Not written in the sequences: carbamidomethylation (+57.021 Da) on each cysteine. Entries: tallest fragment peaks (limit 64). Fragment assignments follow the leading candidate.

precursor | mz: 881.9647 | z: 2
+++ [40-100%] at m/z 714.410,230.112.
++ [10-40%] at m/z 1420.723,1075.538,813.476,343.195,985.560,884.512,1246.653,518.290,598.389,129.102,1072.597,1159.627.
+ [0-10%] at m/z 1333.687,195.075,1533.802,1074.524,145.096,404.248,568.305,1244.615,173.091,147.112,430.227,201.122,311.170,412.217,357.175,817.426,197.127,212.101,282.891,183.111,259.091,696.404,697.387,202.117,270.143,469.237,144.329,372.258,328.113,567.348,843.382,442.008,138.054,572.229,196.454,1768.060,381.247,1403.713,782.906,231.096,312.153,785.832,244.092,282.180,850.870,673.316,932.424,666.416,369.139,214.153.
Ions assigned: y1-H2O 129.102, internal-TA-CO 145.096, y1 147.112, internal-TA 173.091, internal-IS-H2O 183.111, internal-VP 197.127, internal-IS 201.122, a2 202.117, b2-H2O 212.101, b2 230.112, internal-PVN 311.170, b3 343.195, y4 404.248, b4-H2O 412.217, b4 430.227, internal-PVNTG 469.237, y5 518.290, internal-PVNTGV 568.305, b7-H2O 673.316, y7-H2O 696.404, y7-NH3 697.387, y7 714.410, y8 813.476, y9 884.512, b10-H2O 932.424, y10 985.560, y11 1072.597, y12 1159.627, y13 1246.653, y14 1333.687, y15 1420.723, y16 1533.802
Candidate: TQISSSSSTAVPVNTGVK, high
Mods: none; Monoisotopic mass: 1761.9109 Da; Intensity explained: 75%; Bond coverage: 13 of 17; Source protein: Activator of 90 kDa heat shock protein ATPase homolog 1 (AHSA1, A0A671XD17); Residues: 187-204; Order taken from the database: T1-Q2, P12-V13, T15-V17

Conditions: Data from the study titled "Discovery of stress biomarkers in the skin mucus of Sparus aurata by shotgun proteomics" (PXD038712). The sample material stems from Sparus aurata. Proteolysis: trypsin. MS instrument: Q Exactive.